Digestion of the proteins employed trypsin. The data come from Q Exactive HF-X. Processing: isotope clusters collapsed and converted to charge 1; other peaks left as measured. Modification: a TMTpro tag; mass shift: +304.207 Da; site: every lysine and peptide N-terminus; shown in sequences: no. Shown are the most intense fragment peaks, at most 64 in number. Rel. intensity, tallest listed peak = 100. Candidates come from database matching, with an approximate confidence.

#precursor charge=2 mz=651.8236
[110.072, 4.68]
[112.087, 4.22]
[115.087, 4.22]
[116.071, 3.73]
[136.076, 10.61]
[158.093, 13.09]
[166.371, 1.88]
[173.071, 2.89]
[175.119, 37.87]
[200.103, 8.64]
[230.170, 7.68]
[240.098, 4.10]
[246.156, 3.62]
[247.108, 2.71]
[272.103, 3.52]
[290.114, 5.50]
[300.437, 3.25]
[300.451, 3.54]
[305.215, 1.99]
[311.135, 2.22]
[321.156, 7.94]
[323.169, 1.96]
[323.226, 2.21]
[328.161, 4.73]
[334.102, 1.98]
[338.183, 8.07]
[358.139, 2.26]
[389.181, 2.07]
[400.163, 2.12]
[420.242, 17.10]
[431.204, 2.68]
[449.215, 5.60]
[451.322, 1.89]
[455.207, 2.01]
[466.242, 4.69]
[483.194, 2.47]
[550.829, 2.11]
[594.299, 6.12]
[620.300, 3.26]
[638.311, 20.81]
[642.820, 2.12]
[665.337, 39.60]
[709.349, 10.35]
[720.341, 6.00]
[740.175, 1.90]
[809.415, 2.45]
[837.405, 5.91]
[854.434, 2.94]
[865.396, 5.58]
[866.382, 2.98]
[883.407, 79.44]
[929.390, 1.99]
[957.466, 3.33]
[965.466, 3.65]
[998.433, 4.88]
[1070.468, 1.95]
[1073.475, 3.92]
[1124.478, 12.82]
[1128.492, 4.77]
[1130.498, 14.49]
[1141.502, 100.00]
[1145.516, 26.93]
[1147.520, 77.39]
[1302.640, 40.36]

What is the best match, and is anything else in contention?
DW(diox)AQQYR (prob. 90%)

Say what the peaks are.
883.407: y6; 1302.640: p; 665.337: y5; 175.119: y1; 638.311: b2; 420.242: b1; 158.093: y1-17; 136.076: imm. Y; 709.349: b3; 200.103: int AQ; 338.183: y2; 321.156: y2-17; 594.299: y4; 837.405: b4; 449.215: y3-17; 290.114: int W(diox)A; 328.161: int AQQ; 466.242: y3; 112.087: imm. R-17; 965.466: b5; 620.300: b2-18; 866.382: y6-17; 809.415: a4; 642.820: p-18^2+; 305.215: intact tag

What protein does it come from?
Transmembrane protein 143 (TMEM143, Q96AN5), residues 65 to 71.

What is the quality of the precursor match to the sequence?
Taking 651.8235 as the calculated m/z, the error equals +0.1 ppm.

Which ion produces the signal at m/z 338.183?
The ion y2 gives the peak at m/z 338.183; it corresponds to the last 2 residues (YR), charge 1+.